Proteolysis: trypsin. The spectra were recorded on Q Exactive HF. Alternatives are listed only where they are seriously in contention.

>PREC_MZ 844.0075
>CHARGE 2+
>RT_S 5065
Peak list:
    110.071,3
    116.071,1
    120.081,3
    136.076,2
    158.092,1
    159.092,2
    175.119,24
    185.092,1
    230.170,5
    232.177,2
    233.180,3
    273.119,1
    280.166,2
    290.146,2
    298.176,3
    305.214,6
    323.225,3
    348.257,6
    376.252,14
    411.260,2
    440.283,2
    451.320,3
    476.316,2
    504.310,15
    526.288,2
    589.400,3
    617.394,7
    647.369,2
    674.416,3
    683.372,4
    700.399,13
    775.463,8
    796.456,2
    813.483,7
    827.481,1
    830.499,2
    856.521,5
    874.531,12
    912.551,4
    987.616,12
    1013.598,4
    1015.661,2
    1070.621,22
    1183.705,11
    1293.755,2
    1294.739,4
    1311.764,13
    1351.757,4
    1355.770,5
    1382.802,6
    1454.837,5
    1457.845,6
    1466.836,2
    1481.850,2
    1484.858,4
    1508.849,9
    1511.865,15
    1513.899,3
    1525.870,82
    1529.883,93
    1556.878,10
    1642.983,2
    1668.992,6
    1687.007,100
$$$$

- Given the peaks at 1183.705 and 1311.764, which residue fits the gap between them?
  The peaks are 128.059 apart, matching glutamine (Q) with residue mass 128.059.

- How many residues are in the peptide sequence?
  The peptide is 13 residues long.

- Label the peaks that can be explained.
  175.119 (y1), 290.146 (y2), 700.399 (y6), 813.483 (y7), 912.551 (y8), 1013.598 (y9), 1070.621 (y10), 1183.705 (y11), 1311.764 (y12), 376.252 (b1), 504.310 (b2), 617.394 (b3), 674.416 (b4), 775.463 (b5), 874.531 (b6), 987.616 (b7), 158.092 (y1-NH3), 273.119 (y2-NH3), 683.372 (y6-NH3), 796.456 (y7-NH3), 1293.755 (y12-H2O), 1294.739 (y12-NH3), 856.521 (b6-H2O), 348.257 (a1), 476.316 (a2), 589.400 (a3), 1687.007 (precursor), 280.166 (internal LPS-H2O), 298.176 (internal LPS), 411.260 (internal TVLP), 526.288 (internal PSLID), 305.214 (intact tag)

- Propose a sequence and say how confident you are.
  (+304.21)-AQIGTVLPSLIDR, 99%